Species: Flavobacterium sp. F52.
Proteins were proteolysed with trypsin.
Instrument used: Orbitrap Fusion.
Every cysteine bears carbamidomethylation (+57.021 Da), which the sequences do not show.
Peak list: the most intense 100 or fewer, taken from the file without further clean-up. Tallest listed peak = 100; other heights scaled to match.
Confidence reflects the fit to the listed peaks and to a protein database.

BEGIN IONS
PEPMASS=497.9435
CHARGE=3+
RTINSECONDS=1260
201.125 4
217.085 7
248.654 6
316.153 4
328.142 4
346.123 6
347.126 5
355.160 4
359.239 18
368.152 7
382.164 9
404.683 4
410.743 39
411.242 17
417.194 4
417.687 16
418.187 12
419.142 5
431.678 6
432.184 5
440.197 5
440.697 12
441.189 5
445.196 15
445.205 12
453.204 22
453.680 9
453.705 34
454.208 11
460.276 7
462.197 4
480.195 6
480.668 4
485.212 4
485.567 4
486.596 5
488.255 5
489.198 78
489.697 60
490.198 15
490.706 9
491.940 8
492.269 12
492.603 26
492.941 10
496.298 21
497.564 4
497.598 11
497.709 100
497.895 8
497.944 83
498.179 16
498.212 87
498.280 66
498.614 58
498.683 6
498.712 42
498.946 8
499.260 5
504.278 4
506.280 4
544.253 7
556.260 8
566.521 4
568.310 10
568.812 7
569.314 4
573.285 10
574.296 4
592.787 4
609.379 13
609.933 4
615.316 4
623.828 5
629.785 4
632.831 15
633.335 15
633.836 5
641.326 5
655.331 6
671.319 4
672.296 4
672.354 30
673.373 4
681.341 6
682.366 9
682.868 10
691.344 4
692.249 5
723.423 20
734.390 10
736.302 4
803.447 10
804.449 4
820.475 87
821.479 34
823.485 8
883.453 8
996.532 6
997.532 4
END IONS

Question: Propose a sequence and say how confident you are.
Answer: KVESEVPNLHALR
Assignment confidence: almost certain

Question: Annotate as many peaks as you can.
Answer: y3 at 359.239, y4 at 496.298, y4++ at 248.654, y5 at 609.379, y6 at 723.423, y7 at 820.475, y7++ at 410.743, y8++ at 460.276, y10++ at 568.310, y11++ at 632.831, y12++ at 682.366, b5 at 573.285, b6 at 672.354, b8 at 883.453, b9 at 996.532, y7-NH3 at 803.447, y11-H2O++ at 623.828, b5-NH3 at 556.260, b6-NH3 at 655.331, precursor-H2O+++ at 491.940, precursor-NH3+++ at 492.269, precursor+++ at 497.944, ESE internal at 346.123, y7++ 13C at 411.242, precursor+++ 13C at 498.280, precursor+++ 13C2 at 498.614, precursor+++ 13C3 at 498.946, y10++ 13C at 568.812, y10++ 13C2 at 569.314, y11++ 13C at 633.335, y11++ 13C2 at 633.836, y12++ 13C at 682.868, y7-NH3 13C at 804.449, y7 13C at 821.479, b9 13C at 997.532